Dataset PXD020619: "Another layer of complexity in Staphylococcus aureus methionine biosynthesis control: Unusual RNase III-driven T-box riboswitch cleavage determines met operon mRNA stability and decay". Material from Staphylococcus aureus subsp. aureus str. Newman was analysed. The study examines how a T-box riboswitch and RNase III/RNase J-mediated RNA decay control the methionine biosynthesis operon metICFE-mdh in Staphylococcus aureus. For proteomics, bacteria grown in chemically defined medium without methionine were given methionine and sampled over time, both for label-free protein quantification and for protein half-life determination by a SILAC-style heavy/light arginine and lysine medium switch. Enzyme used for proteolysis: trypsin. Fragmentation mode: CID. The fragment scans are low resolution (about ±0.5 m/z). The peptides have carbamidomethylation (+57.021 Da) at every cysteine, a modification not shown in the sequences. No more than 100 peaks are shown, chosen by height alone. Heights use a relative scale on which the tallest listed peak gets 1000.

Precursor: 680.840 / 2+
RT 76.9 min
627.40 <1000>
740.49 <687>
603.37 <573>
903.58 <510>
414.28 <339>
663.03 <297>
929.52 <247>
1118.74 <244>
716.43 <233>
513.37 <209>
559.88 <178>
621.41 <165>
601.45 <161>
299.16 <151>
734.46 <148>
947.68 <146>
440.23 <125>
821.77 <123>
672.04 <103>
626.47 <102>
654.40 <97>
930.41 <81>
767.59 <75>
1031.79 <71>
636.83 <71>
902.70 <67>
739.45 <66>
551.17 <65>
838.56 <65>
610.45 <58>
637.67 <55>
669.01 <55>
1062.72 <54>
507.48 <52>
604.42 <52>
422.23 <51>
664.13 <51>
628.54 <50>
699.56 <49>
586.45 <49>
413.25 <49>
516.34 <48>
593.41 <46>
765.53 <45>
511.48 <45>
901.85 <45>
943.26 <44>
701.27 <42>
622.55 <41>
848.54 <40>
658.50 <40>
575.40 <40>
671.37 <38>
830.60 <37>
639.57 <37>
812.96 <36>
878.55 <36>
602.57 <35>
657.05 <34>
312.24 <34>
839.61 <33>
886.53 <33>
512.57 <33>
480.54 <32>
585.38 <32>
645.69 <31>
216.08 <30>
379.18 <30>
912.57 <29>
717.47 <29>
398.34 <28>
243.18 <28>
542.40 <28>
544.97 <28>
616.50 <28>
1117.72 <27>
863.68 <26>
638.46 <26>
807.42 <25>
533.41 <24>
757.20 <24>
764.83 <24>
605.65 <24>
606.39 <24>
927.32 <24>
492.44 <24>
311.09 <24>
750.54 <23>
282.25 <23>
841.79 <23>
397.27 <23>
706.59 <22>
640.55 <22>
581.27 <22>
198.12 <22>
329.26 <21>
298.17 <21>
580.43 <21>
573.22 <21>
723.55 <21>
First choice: ELSQYINVDNR(+10.01)
Reliability: confident, 99%
Lower-ranked matches: none close
Modifications: a heavy SILAC label on R11
Chemical formula: C51[13C]6H91N13[15N]4O21
Matched intensity: 61%
Bond coverage: 7 of 10
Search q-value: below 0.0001
Protein: ATP-dependent 6-phosphofructokinase (pfkA, A6QHN3)
Location: 235-245
Observed mass: 1359.665 Da
Order not fixed by the main ion series: E1-L2, S3-Q4, N10-R11
Annotated peaks: 243.18: b2; 282.25: y2-NH3; 299.16: y2; 312.24: b3-H2O; 397.27: y3-NH3; 414.28: y3; 440.23: b4-H2O; 513.37: y4; 559.88: y9 2+; 603.37: b5-H2O; 621.41: b5; 622.55: b5 M+1; 627.40: y5; 628.54: y5 M+1; 672.04: prec-H2O 2+; 716.43: b6-H2O; 734.46: b6; 740.49: y6; 848.54: b7; 886.53: y7-NH3; 903.58: y7; 929.52: b8-H2O; 930.41: b8-H2O M+1; 947.68: b8; 1118.74: y9